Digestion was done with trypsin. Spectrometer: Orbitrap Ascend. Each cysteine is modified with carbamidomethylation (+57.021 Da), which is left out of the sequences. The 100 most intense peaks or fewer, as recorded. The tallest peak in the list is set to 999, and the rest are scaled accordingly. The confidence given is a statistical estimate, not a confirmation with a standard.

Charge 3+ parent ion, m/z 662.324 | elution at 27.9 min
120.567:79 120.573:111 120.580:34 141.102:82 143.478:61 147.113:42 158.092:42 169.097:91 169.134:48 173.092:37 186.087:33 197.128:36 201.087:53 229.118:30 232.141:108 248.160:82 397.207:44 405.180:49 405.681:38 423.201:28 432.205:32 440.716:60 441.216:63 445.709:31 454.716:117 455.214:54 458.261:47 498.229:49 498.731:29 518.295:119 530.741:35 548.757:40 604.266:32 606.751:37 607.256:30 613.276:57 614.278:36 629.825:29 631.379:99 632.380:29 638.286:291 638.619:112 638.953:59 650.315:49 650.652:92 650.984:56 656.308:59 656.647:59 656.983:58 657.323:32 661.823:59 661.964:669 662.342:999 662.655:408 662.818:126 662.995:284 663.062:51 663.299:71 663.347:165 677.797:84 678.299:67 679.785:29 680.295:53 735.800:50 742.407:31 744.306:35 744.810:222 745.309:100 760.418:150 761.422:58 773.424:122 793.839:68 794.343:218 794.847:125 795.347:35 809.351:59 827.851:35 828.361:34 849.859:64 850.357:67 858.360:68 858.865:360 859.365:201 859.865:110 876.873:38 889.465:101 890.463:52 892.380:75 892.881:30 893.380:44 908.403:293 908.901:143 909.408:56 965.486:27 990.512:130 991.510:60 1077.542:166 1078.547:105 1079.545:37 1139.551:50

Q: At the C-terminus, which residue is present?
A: Lysine, symbol K.

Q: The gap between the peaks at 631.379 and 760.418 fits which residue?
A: The gap comes to 129.039. The residue that fits is glutamate (E), residue mass 129.043.

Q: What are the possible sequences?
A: GNHKQDEVSTEELGNVTK (very high)

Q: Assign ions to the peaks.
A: 147.11: y1+, 248.16: y2+, 405.18: b7++, 405.68: b7++ M+1, 445.71: b8-H2O++, 454.72: b8++, 455.21: b8++ M+1, 498.23: b9++, 498.73: b9++ M+1, 518.30: y5+, 548.76: b10++, 604.27: b11-H2O++, 613.28: b11++, 631.38: y6+, 632.38: y6+ M+1, 677.80: b12++, 678.30: b12++ M+1, 742.41: y7-H2O+, 760.42: y7+, 761.42: y7+ M+1, 809.35: b7+, 889.47: y8+, 890.46: y8+ M+1, 990.51: y9+, 991.51: y9+ M+1, 1077.54: y10+, 1078.55: y10+ M+1, 1079.55: y10+ M+2

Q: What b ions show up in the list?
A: b7, b8, b9, b10, b11 and b12.

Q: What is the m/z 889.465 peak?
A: The ion observed at m/z 889.465 is y8+. It represents the last 8 residues (EELGNVTK), charge 1+.